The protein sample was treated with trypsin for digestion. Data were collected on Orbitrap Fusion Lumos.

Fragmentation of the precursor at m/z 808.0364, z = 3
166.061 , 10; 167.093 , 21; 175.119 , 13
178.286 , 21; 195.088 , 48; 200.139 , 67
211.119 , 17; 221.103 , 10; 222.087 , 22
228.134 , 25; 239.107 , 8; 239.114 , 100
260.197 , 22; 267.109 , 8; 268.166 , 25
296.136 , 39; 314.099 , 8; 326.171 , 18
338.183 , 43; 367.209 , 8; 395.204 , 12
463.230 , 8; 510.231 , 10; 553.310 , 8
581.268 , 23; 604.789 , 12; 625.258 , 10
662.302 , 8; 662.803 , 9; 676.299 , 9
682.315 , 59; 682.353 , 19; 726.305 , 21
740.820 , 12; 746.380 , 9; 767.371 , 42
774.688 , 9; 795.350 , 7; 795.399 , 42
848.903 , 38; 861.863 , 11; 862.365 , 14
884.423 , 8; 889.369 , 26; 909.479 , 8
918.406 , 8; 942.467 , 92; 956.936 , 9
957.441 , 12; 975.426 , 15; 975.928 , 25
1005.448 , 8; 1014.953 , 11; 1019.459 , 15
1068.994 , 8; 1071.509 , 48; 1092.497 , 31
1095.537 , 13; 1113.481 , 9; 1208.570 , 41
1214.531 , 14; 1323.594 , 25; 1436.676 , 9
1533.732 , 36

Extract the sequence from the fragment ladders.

Precursor: m/z 808.0364; charge: 3+; neutral mass: 2421.087 Da.

Beginning at water plus a proton (19.018), read the y ions from the C-terminus:
y1 175.119: +156.101 = R
y2 338.183: +163.064 = Y
y? 581.268: +243.085 = a mass that would fit D + Q, or E + N, or G + W
y? 682.315: +101.047 = T
y? 795.399: +113.084 = L/I
y? 942.467: +147.068 = F
y? 1071.509: +129.042 = E
y? 1208.570: +137.061 = H
y? 1323.594: +115.024 = D
y? 1436.676: +113.082 = L/I
y? 1533.732: +97.056 = P
From the last y ion to the intact peptide (MH+): 888.36 = a stretch that the mass alone does not identify

b fragments, read from the N-terminus, starting with one proton (1.007):
b2 239.114: +238.107 = a mass that would fit H + T
b3 296.136: +57.022 = G
b4 395.204: +99.068 = V
b5 510.231: +115.027 = D
b7 726.305: +216.074 = a mass that would fit D + T, or E + S
b8 889.369: +163.064 = Y
b? 1214.531: +325.162 = a stretch that the mass alone does not identify

These singly charged ions give only part of the sequence: [238.107]GVD[216.074]YPLDHEFLT[243.085]YR. Each L may be isoleucine.

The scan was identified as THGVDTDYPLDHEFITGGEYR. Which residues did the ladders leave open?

238.107 = TH (calculated 238.107)
216.074 = TD (calculated 216.075)
243.085 = GGE (calculated 243.086)
Calculated mass 2421.087 Da; observed 2421.087 Da.

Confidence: 0.99
Labelled peaks: 167.093 -> HG-CO internal, 175.119 -> y(1), 195.088 -> HG internal, 211.119 -> a(2), 221.103 -> b(2)-H2O, 239.114 -> b(2), 267.109 -> HE internal, 296.136 -> b(3), 326.171 -> PLD internal, 338.183 -> y(2), 367.209 -> a(4), 395.204 -> b(4), 463.230 -> PLDH internal, 510.231 -> b(5), 581.268 -> y(5), 604.789 -> y(10)²⁺, 662.302 -> y(11)²⁺, 662.803 -> y(11)²⁺ 13C, 676.299 -> b(12)²⁺, 682.315 -> y(6), 726.305 -> b(7), 740.820 -> b(13)²⁺, 767.371 -> y(13)²⁺, 795.399 -> y(7), 848.903 -> y(14)²⁺, 889.369 -> b(8), 942.467 -> y(8), 956.936 -> y(16)²⁺, 957.441 -> y(16)²⁺ 13C, 1005.448 -> y(17)-H2O²⁺, 1071.509 -> y(9), 1092.497 -> y(19)²⁺, 1208.570 -> y(10), 1214.531 -> b(11), 1323.594 -> y(11), 1436.676 -> y(12), 1533.732 -> y(13)